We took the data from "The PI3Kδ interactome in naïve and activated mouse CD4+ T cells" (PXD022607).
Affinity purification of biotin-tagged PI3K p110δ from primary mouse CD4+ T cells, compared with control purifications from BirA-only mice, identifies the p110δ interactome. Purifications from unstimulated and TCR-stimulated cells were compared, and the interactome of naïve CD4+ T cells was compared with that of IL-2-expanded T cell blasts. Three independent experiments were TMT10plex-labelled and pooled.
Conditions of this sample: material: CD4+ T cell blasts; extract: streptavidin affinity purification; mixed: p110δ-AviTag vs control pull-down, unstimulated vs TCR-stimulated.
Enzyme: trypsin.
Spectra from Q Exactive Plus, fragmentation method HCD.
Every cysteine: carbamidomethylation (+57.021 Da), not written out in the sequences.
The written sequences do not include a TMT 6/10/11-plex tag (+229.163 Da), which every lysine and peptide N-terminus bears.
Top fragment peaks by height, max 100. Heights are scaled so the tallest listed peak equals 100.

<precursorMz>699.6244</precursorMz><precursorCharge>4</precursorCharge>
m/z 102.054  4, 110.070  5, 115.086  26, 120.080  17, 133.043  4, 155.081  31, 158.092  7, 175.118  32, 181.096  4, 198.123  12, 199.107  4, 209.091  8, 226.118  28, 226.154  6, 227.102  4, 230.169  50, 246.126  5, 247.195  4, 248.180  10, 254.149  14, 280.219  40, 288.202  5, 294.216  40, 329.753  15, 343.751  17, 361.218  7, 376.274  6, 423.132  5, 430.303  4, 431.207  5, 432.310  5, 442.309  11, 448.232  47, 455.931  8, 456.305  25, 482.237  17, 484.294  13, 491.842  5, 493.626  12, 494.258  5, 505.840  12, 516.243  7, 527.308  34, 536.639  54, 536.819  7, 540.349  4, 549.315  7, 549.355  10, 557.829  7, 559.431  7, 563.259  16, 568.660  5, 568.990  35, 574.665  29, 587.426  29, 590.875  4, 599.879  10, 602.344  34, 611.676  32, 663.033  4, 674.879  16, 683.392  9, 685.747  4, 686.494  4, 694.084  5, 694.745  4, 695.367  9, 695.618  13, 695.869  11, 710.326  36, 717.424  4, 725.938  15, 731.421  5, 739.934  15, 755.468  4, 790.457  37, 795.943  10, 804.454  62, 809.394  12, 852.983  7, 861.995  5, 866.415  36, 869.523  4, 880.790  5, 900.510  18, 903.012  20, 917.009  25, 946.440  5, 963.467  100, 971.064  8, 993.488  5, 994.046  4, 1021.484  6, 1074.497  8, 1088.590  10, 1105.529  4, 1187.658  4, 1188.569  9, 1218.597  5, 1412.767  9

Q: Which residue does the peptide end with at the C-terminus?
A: Arginine (R).

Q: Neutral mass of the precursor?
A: Neutral mass: 2794.468 Da; formula: (m/z − 1.00728) × 4.

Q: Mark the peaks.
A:
175.118  y1
288.202  y2
448.232  y3
563.259  y4
710.326  y5
809.394  y6
866.415  y7
963.467  y8
482.237  y8²⁺
1188.569  y10
587.426  b1
294.216  b1²⁺
557.829  b5²⁺
683.392  b8²⁺
455.931  b8³⁺
739.934  b9²⁺
493.626  b9³⁺
804.454  b10²⁺
536.639  b10³⁺
852.983  b11²⁺
568.990  b11³⁺
917.009  b12²⁺
611.676  b12³⁺
994.046  b14²⁺
663.033  b14³⁺
158.092  y1-NH3
431.207  y3-NH3
946.440  y8-NH3
1074.497  y9-NH3
549.315  b5-NH3²⁺
674.879  b8-NH3²⁺
731.421  b9-NH3²⁺
795.943  b10-NH3²⁺
559.431  a1
695.367  precursor-NH3⁴⁺
155.081  PG internal
198.123  PQ-CO internal
199.107  EP-CO internal
209.091  EP-H2O internal
226.118  PQ internal
227.102  EP internal
254.149  PGV internal
423.132  FDC internal
494.258  PPGLE internal
516.243  PGVFD internal
102.054  imm E
120.080  imm F
133.043  imm C(cam)
230.169  tag ion
695.618  precursor-NH3⁴⁺ 13C
695.869  precursor-NH3⁴⁺ 13C2

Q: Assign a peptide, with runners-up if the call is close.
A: KPCNRPPGLEPQPGVFDCLR (99%)

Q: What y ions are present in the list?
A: y1, y2, y3, y4, y5, y6, y7, y8 and y10.

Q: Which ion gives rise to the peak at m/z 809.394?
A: The peak at m/z 809.394 is y6: the last 6 residues (VFDCLR), charge 1+.